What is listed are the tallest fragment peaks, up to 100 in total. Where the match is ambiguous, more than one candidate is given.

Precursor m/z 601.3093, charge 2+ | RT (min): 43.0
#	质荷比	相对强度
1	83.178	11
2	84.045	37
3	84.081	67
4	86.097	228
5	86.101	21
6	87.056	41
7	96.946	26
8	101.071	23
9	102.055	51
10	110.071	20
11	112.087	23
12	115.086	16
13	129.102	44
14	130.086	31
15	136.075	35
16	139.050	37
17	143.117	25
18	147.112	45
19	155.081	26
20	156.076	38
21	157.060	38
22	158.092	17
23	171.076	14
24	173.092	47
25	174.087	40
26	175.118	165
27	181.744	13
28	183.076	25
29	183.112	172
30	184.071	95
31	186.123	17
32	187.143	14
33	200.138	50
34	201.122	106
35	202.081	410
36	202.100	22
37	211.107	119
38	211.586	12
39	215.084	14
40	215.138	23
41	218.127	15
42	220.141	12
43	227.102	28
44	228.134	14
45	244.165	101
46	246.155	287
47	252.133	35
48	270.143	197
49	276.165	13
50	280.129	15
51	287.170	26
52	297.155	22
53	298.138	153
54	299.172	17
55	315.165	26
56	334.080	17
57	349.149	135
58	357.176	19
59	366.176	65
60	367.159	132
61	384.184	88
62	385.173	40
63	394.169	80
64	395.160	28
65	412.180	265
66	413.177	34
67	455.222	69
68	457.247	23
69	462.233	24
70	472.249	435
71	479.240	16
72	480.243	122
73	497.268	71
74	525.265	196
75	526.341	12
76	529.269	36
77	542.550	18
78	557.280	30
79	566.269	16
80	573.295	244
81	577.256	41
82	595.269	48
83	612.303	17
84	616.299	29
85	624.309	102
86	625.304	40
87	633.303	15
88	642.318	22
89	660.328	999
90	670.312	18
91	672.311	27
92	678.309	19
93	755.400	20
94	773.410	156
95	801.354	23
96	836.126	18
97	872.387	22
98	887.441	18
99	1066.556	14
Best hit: QVSNISTPEAR (confidence 99%)
Calculated mass: 1200.6099 Da | Precursor error: -4.8 ppm | Share of listed intensity explained: 64% | Backbone bonds with an ion: 8 of 10 | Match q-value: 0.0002 | From protein: Ribosome-recycling factor (frr, A0A0K2GB51) | Protein positions: 55-65 | Organism: Nitrospira moscoviensis | Order not fixed by the main ion series: Q1-V2, P8-E9
Explained peaks:
m/z 660.328: y6
m/z 472.249: y4
m/z 202.081: SN internal
m/z 246.155: y2
m/z 412.180: b4-NH3
m/z 573.295: y5
m/z 86.097: immonium L/I
m/z 525.265: b5-NH3
m/z 183.112: IS-H2O internal
m/z 175.118: y1
m/z 773.410: y7
m/z 298.138: b3-NH3
m/z 211.107: b2-NH3
m/z 201.122: IS internal
m/z 184.071: SN-H2O internal
m/z 455.222: y4-NH3
m/z 102.055: immonium E
m/z 200.138: a2
m/z 87.056: immonium N
m/z 174.087: SN-CO internal
m/z 84.045: immonium E-H2O
m/z 227.102: PE internal
m/z 315.165: b3
m/z 287.170: a3
m/z 101.071: a1
m/z 112.087: immonium R-NH3
m/z 297.155: b3-H2O
m/z 642.318: y6-H2O
m/z 755.400: y7-H2O
m/z 158.092: y1-NH3
m/z 228.134: b2

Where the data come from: Source species: Nitrospira moscoviensis. Conditions of this sample: run type: fraction series; strain: M-1; genome: NZ_CP011801.1; material: cells; medium: NOB mineral salts medium with nitrite; setting: membrane bioreactor, steady state; extract: soluble protein fraction, high pH reversed-phase fractionated; fraction: high pH fraction 2. Digestion enzyme: trypsin. Spectra from Q Exactive.